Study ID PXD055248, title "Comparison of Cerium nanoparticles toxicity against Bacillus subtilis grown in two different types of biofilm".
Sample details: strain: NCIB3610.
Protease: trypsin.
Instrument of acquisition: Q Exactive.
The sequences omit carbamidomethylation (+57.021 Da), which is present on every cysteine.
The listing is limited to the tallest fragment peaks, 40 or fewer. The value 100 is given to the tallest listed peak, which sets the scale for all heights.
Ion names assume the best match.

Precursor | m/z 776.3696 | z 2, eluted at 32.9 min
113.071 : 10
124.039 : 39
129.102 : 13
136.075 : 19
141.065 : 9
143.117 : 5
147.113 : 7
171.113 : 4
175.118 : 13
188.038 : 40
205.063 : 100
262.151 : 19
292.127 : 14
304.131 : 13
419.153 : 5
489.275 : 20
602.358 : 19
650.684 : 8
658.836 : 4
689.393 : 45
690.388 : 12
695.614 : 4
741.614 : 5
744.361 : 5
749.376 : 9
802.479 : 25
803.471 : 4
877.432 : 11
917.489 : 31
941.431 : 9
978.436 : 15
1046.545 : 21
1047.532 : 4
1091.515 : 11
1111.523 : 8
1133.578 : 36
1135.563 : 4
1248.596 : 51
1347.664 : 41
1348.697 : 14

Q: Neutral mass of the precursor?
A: (m/z − 1.00728) × 2 = 1550.725 Da.

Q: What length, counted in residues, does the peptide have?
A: 14 amino acid residues.

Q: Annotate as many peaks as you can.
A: 141.07 = b(2)-CH4SO, 175.12 = y(1), 205.06 = b(2), 262.15 = y(2), 304.13 = b(3), 419.15 = b(4), 489.28 = y(4), 602.36 = y(5), 689.39 = y(6), 744.36 = precursor-CH4SO^2, 802.48 = y(7), 917.49 = y(8), 1046.55 = y(9), 1133.58 = y(10), 1248.60 = y(11), 1347.66 = y(12)

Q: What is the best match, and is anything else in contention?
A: GM(ox)VDSEDLSLNISR
Conf.: high, 99%